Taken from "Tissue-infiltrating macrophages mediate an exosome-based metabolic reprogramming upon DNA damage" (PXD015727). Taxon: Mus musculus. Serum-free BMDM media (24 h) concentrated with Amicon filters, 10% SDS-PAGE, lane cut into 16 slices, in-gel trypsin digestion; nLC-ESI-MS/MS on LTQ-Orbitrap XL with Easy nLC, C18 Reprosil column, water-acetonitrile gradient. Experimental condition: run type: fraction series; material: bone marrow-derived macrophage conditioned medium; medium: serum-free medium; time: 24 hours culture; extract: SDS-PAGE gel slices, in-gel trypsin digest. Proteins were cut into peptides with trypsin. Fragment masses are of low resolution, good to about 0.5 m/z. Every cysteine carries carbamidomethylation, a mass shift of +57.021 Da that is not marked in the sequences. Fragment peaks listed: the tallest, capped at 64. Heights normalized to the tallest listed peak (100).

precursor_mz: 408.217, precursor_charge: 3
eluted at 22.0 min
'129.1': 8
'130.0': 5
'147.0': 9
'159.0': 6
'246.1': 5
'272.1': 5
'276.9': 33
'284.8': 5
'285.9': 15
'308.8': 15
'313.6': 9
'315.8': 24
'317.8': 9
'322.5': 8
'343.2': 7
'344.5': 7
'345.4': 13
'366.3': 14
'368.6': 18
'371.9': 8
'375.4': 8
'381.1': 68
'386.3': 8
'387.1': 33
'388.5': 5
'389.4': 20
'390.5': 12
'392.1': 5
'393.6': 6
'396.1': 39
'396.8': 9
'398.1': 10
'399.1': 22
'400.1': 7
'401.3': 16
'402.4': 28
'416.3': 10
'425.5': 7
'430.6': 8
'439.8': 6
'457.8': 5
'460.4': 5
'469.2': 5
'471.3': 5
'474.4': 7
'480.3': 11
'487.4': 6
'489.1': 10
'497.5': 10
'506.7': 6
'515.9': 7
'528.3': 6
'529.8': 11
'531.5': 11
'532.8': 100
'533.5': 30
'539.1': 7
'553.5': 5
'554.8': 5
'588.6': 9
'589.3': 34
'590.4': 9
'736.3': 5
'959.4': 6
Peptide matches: {"GTKSLM(ox)DEVVK": "99%"}
Modified residues: oxidation on M6
Formula: C51H91N13O19S
Theoretical neutral mass: 1221.6275 Da
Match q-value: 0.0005
From protein: Phosphoglycerate kinase 1 (Pgk1, P09411)
Position in protein: 351-361
Species: Mus musculus
Observed mass: 1221.629 Da
Residues whose order the peaks leave open: K3-S4
Peaks accounted for: 532.8 [y9^2], 589.3 [y5], 402.4 [p-18^3], 389.4 [y10^3], 368.6 [y6^2], 308.8 [b6-18^2], 366.3 [b7-18^2], 345.4 [y3], 529.8 [b10-18^2], 480.3 [b9-18^2], 489.1 [b9^2], 416.3 [y7-18^2], 147.0 [y1], 317.8 [b6^2], 590.4 [y5 M+1], 129.1 [y1-18], 375.4 [b7^2], 425.5 [y7^2], 539.1 [b10^2], 474.4 [y4], 159.0 [b2], 959.4 [b9-18], 487.4 [b5], 439.8 [b8^2], 736.3 [y6], 246.1 [y2]